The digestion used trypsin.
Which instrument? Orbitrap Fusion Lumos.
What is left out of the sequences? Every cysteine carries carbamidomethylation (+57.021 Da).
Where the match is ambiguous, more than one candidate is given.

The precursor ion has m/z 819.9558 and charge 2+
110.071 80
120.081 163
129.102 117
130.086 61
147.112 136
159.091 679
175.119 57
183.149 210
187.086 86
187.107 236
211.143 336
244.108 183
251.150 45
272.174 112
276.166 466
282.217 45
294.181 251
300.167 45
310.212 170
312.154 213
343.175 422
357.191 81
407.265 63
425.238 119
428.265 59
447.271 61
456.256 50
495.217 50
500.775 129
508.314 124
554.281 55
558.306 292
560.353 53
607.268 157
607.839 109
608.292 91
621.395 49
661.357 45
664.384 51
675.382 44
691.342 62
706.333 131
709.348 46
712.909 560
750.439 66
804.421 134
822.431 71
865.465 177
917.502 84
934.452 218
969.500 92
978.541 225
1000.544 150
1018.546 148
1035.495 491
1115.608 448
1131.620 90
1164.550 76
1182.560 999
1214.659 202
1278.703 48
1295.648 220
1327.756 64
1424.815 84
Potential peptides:
* DVPLVHLDEITLFK	confident, 99%
Elemental formula: C77H123N17O22 | Calculated mass: 1637.9029 Da | Precursor error: -3.5 ppm | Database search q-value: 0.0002 | Measured neutral mass: 1637.897 Da | Residues the ladder does not order: D1-V2
Fragment assignments:
712.91: y12++
1115.61: y9+
558.31: y9++
294.18: y2+
187.11: a2+
978.54: y8+
312.15: b3+
865.47: y7+
310.21: internal VPL
120.08: imm. F
147.11: y1+
508.31: y4+
425.24: b4+
129.10: y1-H2O+
607.84: y10++
1424.82: y12+
110.07: imm. H
750.44: y6+
1327.76: y11+
407.27: y3+
447.27: internal PLVH
130.09: y1-NH3+
560.35: internal PLVHL
664.38: y11++
495.22: internal HLDE
621.40: y5+
675.38: internal PLVHLD